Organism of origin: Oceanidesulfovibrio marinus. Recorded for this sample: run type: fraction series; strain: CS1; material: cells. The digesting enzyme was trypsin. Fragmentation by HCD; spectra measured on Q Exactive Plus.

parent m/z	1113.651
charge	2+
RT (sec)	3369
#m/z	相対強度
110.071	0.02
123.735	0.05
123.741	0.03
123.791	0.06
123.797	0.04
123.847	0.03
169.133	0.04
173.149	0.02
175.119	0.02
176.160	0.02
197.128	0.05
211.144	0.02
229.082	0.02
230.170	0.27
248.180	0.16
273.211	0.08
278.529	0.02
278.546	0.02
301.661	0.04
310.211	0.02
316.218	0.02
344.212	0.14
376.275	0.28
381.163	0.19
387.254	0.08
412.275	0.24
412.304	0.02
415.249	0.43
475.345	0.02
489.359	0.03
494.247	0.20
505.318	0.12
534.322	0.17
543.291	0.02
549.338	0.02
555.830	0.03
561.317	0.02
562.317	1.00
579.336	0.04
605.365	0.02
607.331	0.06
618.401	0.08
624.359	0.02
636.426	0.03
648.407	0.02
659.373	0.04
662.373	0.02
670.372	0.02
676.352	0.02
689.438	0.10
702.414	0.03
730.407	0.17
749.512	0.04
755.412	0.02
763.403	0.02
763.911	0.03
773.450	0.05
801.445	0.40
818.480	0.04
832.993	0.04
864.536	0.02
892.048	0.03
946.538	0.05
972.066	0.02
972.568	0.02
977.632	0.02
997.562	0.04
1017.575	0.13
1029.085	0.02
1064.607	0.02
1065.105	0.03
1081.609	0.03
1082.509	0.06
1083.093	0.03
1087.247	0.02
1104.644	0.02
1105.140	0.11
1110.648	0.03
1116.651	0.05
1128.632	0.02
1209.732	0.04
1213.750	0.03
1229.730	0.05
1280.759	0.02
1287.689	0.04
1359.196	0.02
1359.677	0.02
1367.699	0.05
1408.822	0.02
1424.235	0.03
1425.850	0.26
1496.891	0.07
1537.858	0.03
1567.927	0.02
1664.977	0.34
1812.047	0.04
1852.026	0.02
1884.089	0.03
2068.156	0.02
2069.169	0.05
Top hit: (tmt)-NAFPAAPVLVAQEALEK(tmt)
Confidence in the match: 0.99
Molecular formula: C97[13C]8H170N22[15N]2O28; Intensity explained: 66%; Protein: Arginine biosynthesis bifunctional protein ArgJ (argJ, A0ABX6NF04); Protein positions: 43-59; Neutral mass: 2225.287 Da; Order taken from the database: P7-V8
Assigned peaks:
376.275	y1 +K(tmt)
505.318	y2 +E
618.401	y3 +L
689.438	y4 +A
818.480	y5 +E
946.538	y6 +Q
1017.575	y7 +A
1116.651	y8 +V
1229.730	y9 +L
1425.850	y11 +PV
1496.891	y12 +A
1567.927	y13 +A
1664.977	y14 +P
832.993	y14^2
1812.047	y15 +F
344.212	b1 +(tmt)-N
415.249	b2 +A
562.317	b3 +F
659.373	b4 +P
730.407	b5 +A
801.445	b6 +A
997.562	b8 +PV
1110.648	b9 +L
1280.759	b11 +VA
1408.822	b12 +Q
1537.858	b13 +E
316.218	a1
387.254	a2
534.322	a3
702.414	a5
773.450	a6
1104.644	prec-H2O^2
1105.140	prec-NH3^2
169.133	internal PV-CO
197.128	internal PV
310.211	internal PVL
549.338	internal PAAPVL
230.170	tag ion